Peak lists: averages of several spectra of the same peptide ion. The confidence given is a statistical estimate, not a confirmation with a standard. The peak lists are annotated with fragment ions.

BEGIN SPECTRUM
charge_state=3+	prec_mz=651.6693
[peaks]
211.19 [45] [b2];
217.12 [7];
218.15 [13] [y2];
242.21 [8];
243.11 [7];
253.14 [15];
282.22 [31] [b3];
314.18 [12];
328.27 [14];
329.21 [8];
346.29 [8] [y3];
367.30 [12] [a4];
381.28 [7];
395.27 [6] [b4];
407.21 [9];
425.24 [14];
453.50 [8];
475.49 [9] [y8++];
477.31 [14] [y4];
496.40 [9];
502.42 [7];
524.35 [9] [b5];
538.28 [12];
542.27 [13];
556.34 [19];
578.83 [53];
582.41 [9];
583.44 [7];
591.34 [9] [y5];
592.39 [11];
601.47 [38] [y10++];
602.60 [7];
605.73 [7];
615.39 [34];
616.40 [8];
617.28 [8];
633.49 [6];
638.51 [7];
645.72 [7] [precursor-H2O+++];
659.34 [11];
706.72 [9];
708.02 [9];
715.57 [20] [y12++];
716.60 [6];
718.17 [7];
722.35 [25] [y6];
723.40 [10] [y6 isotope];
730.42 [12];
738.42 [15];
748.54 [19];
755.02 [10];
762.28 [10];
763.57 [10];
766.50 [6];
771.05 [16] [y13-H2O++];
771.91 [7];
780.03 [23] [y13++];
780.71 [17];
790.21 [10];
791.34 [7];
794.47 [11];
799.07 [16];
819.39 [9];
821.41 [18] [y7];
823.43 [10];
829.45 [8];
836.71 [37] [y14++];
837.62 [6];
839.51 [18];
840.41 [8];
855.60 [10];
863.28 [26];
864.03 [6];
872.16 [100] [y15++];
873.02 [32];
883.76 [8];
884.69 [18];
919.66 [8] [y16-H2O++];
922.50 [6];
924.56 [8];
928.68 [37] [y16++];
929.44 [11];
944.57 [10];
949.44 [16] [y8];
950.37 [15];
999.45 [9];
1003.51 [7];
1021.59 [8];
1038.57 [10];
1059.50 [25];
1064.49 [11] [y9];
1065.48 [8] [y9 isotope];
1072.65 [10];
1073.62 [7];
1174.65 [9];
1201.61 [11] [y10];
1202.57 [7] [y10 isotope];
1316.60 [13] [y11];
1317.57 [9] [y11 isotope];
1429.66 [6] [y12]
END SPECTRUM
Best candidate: PLAIELDHDKVMNMQAK
Confidence in the match: confident
Monoisotopic mass: 1951.9860 Da; Bonds covered: 15 of 16; Order taken from the database: A16-K17

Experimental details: Derived from Escherichia coli. How were the ions fragmented? By HCD. Fragment m/z values are accurate only to about 0.5.